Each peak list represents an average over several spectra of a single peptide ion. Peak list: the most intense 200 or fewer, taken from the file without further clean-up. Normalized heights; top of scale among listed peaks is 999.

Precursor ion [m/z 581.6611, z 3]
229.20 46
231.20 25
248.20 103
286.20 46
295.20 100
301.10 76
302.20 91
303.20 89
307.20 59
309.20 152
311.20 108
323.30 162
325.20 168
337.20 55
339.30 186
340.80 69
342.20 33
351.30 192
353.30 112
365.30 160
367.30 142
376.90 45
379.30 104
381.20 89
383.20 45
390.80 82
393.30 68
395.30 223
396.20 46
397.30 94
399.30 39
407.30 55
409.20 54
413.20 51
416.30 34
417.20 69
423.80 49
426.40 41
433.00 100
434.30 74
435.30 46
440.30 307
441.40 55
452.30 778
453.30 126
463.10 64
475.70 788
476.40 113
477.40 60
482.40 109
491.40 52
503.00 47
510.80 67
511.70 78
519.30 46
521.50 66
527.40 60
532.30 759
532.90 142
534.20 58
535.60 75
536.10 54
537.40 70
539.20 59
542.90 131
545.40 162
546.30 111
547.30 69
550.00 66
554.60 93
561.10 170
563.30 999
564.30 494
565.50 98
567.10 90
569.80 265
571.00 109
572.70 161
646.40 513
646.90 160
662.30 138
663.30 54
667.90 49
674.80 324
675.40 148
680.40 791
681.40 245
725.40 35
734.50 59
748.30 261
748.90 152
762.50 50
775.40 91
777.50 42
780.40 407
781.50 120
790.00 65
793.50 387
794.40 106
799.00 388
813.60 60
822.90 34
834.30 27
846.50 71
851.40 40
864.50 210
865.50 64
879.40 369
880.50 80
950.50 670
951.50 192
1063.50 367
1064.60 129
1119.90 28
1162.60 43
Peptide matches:
#1 VPDAGALGVVAIVEGFTK (confidence 0.99)
PTMs: none
Molecular formula: C80H131N19O24
Taxon: Schizosaccharomyces pombe
Order not shown by the fragments: V1-A4, G5-V9, V13-E14
Annotation:
- y5-H2O, 563.30
- y6, 680.40
- b11++, 475.70
- y4, 452.30
- b12++ or y10++, 532.30
- b11, 950.50
- b14++, 646.40
- y5-H2O 13C, 564.30
- b9, 780.40
- b17++, 799.00
- y7, 793.50
- b10, 879.40
- b15++, 674.80
- b10++ or b5, 440.30
- y3, 395.30
- y8, 864.50
- b11 13C, 951.50
- b4-H2O, 365.30
- b16++, 748.90
- y4 13C, 453.30
- b9 13C, 781.50
- y9++, 482.40
- y7 13C, 794.40
- y2, 248.20
- y8++, 433.00
- y7++, 397.30
- b9++, 390.80
- b10 13C, 880.50
- y4-H2O, 434.30
- y8-H2O, 846.50
- y8 13C, 865.50
- y3 13C, 396.20
- b4, 383.20
- y2-NH3, 231.20

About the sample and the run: Organism(s): Schizosaccharomyces pombe. MS2 fragmentation method: CID. Fragment m/z values are accurate only to about 0.5.